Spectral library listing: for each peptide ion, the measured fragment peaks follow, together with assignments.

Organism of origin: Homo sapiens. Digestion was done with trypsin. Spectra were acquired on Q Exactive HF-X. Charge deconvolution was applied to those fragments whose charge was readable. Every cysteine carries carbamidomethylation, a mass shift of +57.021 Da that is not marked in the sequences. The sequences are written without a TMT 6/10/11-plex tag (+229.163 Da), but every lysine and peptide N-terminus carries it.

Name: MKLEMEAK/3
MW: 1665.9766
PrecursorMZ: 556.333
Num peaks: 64
101.0709 3
102.0549 3 E immonium
104.0528 3 M immonium
110.0713 44
120.0808 10
136.0757 11
159.0918 3
175.1190 4
175.1561 4
176.1597 4
188.1598 6
230.1703 64 whole tag
248.1808 23
333.2157 4 a1
345.1974 5 y4-18(2+)
361.2106 5 b1
376.2758 34 y1
386.2600 3
447.3129 9 y2
457.2977 3
458.2812 5
504.3354 5
539.3388 9
559.2936 3
561.3452 3
576.3556 5 y3
586.3407 41
620.3616 7
674.4274 3
690.4731 5 a2
695.4041 11
701.3685 5
702.4070 6
707.3968 8 y4
714.4006 2
718.4692 6 b2
723.3977 21
803.4729 4
803.5576 7 a3
831.4448 9
831.5531 3 b3
836.4393 7 y5
851.5137 3
932.6000 7 a4
949.5232 4 y6
960.5953 20 b4
1047.6320 5
1055.6075 3
1063.5551 3
1091.6371 7 b5
1111.7185 3
1192.6812 5 a6
1220.6785 11 b6
1280.6967 3
1291.7151 4 b7
1306.7821 4 y7
1309.7260 5
1334.7102 3
1352.7321 21
1357.7482 3
1437.8232 7
1492.8438 7
1509.8596 100
1666.9847 99 prec
Assignment confidence: very strong

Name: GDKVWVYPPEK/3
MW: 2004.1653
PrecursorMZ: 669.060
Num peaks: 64
110.0713 4
114.1277 2
120.0808 2
136.0757 5 Y immonium
159.0917 3 W immonium
175.1191 2
175.1564 2
176.1597 2
188.1597 2
213.3789 1
230.1704 30 whole tag
233.1284 2
248.1809 10
285.2124 2
288.2034 2
313.2073 2
329.2352 1
372.2808 1
376.2757 19 y1
377.2056 2
402.2185 5 b2
426.2918 2
499.3441 2
505.3180 6 y2
527.3395 1
542.2965 4
571.8564 1
602.3704 23 y3
602.8547 2
618.4036 2
656.3811 3
699.4243 43 y4
747.4456 3
759.4769 5 b3
769.4667 1
830.5502 8 a4
848.4939 3
858.5460 13 b4
862.4879 6 y5
887.5003 2
898.5106 2
916.5203 2
961.5776 3
987.5687 1
1000.6356 2
1016.6302 20 a5
1044.6243 41 b5
1115.6508 9
1115.6982 11 a6
1118.6602 11
1143.6938 29 b6
1149.6324 3
1179.6553 3
1182.6597 2
1229.7513 2
1231.7330 1
1255.7675 2
1262.7668 1
1273.7781 100
1278.7627 7 a7
1306.7576 14 b7
1322.7537 2
1848.0483 9
2005.1729 26 prec
Assignment confidence: very strong

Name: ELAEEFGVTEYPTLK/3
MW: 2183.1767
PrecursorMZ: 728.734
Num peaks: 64
102.0550 8 E immonium
110.0714 11
120.0810 50 F immonium
136.0760 35 Y immonium
159.0920 3
171.1131 7 int. PT-28
175.1192 4
176.1599 3
181.0974 4 int. PT-18
183.1131 6 int. VT-18
185.0923 2
188.1599 3
199.1080 6 int. PT
201.1236 5 int. VT
203.1029 6 int. TE-28
205.0975 4 int. FG
213.0873 5 int. TE-18
230.1707 39 whole tag
231.0980 13 int. TE
240.1346 14 int. GVT-18
248.1812 19
258.1454 5 int. GVT
315.2597 5
331.2197 3 a1
343.2547 18
359.2133 11 b1
376.2763 47 y1
387.2031 4
428.3438 3
444.3024 2 a2
456.3389 17
472.2975 14 b2
489.3606 29 y2
539.3401 2
543.3343 22 b3
572.3977 3 y3-18
590.4086 26 y3
600.3928 8
610.4138 4
616.3513 8
644.3822 3 a4
669.4517 5 y4-18
672.3776 31 b4
687.4617 100 y4
739.3939 3
773.4246 9 a5
783.4098 5 b5-18
801.4210 73 b5
850.5257 14 y5
920.4940 5 a6
944.5273 2
948.4897 25 b6
1005.5116 63 b7
1076.5868 4 a8
1080.6173 3 y7
1104.5798 9 b8
1187.6187 6 b9-18
1205.6281 8 b9
1334.6718 4 b10
1456.8112 3
1976.0089 3
1977.0140 6
2078.0623 3
2197.1372 2
Assignment confidence: very strong

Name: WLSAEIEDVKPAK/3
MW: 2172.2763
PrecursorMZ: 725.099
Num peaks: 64
110.0713 12
120.0809 5
136.0758 5
158.1361 3
159.0918 4 W immonium
173.1498 2
175.1191 4
175.1565 5
176.1598 8
188.1598 9
213.0871 3
229.1669 3
230.1705 100 whole tag
248.1810 15
255.1452 2
259.1208 4
288.1192 2 int. SAE
313.2439 4
343.2544 2
345.1974 3
376.2760 26 y1
386.2600 6
387.2372 3
388.2554 10 a1
401.2032 3 int. LSAE
416.2498 28 b1
447.3130 6 y2
457.3339 4 int. VK
529.3341 14 b2
544.3661 56 y3
616.3657 9 b3
676.3177 2
687.4033 6 b4
744.4970 5
775.3865 2
788.4530 2 a5
816.4452 17 b5
843.5665 8
881.5643 3
901.6243 17 y4
929.5289 7 b6
1000.6934 48 y5
1058.5747 5 b7
1101.6028 3
1115.7209 9 y6
1173.6013 19 b8
1244.7657 5 y7
1272.6710 6 b9
1292.6875 3
1357.8484 6 y8
1450.8097 7
1472.8015 7
1486.8871 3 y9
1487.8254 4
1557.9275 4 y10
1601.9335 6 a10
1629.9279 13 b10
1644.9595 11 y11
1758.0448 9 y12
1859.0323 8
1944.1248 5
1998.1465 6
2016.1614 49
2173.2871 83 prec
Assignment confidence: very strong